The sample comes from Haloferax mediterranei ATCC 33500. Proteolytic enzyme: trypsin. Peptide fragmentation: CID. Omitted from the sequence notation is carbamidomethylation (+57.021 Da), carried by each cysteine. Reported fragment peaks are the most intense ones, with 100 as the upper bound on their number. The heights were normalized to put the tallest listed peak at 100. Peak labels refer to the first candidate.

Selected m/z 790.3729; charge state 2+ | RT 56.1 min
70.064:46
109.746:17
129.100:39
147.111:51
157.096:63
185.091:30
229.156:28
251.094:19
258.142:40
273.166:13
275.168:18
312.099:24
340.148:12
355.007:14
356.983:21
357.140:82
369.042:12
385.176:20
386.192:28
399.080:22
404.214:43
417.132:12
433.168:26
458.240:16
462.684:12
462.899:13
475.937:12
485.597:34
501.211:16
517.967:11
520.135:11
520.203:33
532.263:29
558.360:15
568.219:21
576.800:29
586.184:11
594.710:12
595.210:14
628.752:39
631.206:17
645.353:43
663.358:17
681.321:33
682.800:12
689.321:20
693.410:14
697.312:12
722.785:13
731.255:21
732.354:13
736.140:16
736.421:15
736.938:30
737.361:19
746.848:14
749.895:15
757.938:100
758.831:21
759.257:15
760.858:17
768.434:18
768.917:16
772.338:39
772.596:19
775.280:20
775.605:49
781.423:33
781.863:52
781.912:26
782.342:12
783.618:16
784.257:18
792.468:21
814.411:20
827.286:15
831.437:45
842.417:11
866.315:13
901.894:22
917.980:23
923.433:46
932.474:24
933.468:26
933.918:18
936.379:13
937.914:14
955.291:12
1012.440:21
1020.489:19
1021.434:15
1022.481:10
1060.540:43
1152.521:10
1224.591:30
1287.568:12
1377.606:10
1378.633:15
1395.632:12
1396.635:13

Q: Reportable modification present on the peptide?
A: None.

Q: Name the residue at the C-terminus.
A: K, that is, lysine.

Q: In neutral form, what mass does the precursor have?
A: Taking the proton mass 1.00728 off the m/z and then multiplying by 2 gives 1578.731 Da.

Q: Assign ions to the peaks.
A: immonium P = 70.064 | y1-H2O = 129.100 | y1 = 147.111 | a2 = 157.096 | b2 = 185.091 | y2-NH3 = 258.142 | y2 = 275.168 | b4 = 357.140 | y3 = 404.214 | PGDY internal = 433.168 | y7-NH3++ = 458.240 | b5 = 520.203 | y4 = 532.263 | y5 = 645.353 | y11-H2O++ = 689.321 | y12++ = 746.848 | parent-NH3++ = 781.863 | y6-NH3 = 814.411 | y6 = 831.437 | y7 = 932.474 | y8 = 1060.540 | b11-H2O = 1287.568 | y11-NH3 = 1378.633 | y11 = 1395.632 | y11 13C = 1396.635

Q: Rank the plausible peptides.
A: SPGDYQTWLQEQK - very high, 99%

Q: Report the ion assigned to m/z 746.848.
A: The peak at m/z 746.848 is assigned to y12++, which represents the last 12 residues (PGDYQTWLQEQK), charge 2+.

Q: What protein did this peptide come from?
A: cytochrome-c oxidase (coxB, I3R3B9), residues 221 to 233.

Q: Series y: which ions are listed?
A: y1, y2, y3, y4, y5, y6, y7, y8, y11 and y12.

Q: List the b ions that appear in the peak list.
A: b2, b4 and b5.